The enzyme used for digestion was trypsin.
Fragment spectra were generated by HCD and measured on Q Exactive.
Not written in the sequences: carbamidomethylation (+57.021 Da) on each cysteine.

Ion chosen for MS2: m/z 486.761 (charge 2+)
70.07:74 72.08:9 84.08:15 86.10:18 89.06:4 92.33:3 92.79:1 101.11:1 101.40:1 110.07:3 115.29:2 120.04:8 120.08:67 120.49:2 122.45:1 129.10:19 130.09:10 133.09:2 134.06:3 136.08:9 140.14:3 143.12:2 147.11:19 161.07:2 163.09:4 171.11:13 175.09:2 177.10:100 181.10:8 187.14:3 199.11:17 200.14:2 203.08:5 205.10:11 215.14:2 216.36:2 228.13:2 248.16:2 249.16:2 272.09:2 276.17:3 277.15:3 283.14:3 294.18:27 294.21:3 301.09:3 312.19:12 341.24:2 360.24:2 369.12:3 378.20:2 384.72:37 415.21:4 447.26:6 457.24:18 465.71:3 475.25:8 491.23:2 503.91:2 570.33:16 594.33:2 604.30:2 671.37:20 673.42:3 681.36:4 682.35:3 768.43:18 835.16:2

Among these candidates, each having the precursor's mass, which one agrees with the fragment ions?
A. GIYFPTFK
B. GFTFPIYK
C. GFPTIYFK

C. Ion types: b and y; matched: 3 for A, 4 for B and 8 for C.

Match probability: 0.95
Ion assignments: imm P (70.07); imm K-NH3 (84.08); imm L/I (86.10); imm K (101.11); imm F (120.08); y1-H2O+ (129.10); y1-NH3+ (130.09); imm Y (136.08); y1+ (147.11); internal PT-CO (171.11); a2+ (177.10); internal PT-H2O (181.10); internal TI-CO (187.14); internal PT (199.11); b2+ (205.10); internal TI (215.14); y2-H2O+ (276.17); y2-NH3+ (277.15); y2+ (294.18); internal PTI (312.19); internal TIY (378.20); y6++ (384.72); y3+ (457.24); internal PTIY (475.25); y4+ (570.33); y5+ (671.37); y6+ (768.43)